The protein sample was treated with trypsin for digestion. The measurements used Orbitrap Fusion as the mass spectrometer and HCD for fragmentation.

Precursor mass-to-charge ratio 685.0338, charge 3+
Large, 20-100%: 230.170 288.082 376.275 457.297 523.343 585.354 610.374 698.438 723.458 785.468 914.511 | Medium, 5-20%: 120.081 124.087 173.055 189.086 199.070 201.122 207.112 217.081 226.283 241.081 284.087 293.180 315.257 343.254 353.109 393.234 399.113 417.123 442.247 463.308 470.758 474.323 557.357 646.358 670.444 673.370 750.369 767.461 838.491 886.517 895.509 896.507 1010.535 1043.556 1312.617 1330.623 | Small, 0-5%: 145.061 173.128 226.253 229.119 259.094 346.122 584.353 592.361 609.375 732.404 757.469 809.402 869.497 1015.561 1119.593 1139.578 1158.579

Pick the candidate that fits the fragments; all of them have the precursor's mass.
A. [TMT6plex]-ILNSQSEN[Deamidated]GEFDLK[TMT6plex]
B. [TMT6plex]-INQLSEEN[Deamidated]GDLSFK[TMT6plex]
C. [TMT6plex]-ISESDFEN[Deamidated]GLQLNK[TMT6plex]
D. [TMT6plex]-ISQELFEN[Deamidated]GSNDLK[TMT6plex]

Pick B, [TMT6plex]-INQLSEEN[Deamidated]GDLSFK[TMT6plex].

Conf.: firm, 99%
Peak identities:
120.081  imm F
145.061  int N[Deamidated]G-CO
173.055  int N[Deamidated]G
173.128  int LS-CO
189.086  int SE-CO
199.070  int SE-H2O
201.122  int LS
217.081  int SE
229.119  int DL
230.170  cleaved tag
241.081  int EE-H2O
259.094  int EE
288.082  int N[Deamidated]GD
315.257  a1
343.254  b1
346.122  int SEE
376.275  y1
417.123  int EN[Deamidated]GD
457.297  b2
523.343  y2
557.357  a3
585.354  b3
592.361  y3-H2O
610.374  y3
670.444  a4
698.438  b4
723.458  y4
767.461  b5-H2O
785.468  b5
838.491  y5
886.517  a6
895.509  y6
896.507  b6-H2O
914.511  b6
1010.535  y7
1015.561  a7
1043.556  b7
1139.578  y8
1158.579  b8
1312.617  b10-H2O
1330.623  b10